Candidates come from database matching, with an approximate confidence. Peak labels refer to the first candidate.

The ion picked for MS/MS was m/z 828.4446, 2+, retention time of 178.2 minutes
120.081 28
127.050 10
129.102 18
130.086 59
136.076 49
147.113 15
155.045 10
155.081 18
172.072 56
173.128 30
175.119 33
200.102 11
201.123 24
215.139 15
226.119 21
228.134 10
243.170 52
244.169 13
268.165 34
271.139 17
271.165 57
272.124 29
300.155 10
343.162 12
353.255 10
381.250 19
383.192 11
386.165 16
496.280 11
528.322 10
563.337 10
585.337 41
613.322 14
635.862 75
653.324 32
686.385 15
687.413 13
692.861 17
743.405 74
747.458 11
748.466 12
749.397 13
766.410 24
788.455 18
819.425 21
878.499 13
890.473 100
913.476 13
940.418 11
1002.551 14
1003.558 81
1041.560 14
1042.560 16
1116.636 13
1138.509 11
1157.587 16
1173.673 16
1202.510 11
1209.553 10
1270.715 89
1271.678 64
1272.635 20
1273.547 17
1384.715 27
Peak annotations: imm F 120.081, b2-NH3 155.045, int. PG 155.081, b2 172.072, y1 175.119, int. PGL 268.165, b3 271.139, int. PGLL 381.250, int. DPGL 383.192, b4 386.165, int. PGLLF 528.322, y5 585.337, y12++ 635.862, b7 653.324, y6 686.385, y7 743.405, b8 766.410, y8 890.473, b9 913.476, y9 1003.558, y10 1116.636, y11 1173.673, y12 1270.715
Potential peptides:
  GNVDPGLLFGTPEAIR: 0.99
PTMs: none | Elemental formula: C74H118N20O23 | Calculated mass: 1654.8679 Da | Error: +4.1 ppm | Bonds covered: 11 of 15 | Cleavage: one end was not made by the enzyme | Residues the ladder does not order: G1-N2, P12-I15

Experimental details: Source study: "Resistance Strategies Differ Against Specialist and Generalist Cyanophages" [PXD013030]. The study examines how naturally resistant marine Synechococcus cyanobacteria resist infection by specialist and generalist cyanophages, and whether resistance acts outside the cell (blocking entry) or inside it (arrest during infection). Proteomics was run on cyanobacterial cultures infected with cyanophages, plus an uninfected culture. The sample: organism: Synechococcus; treatment: cyanophage infection. The proteins were cleaved with trypsin. MS/MS on Q Exactive, fragmentation by HCD.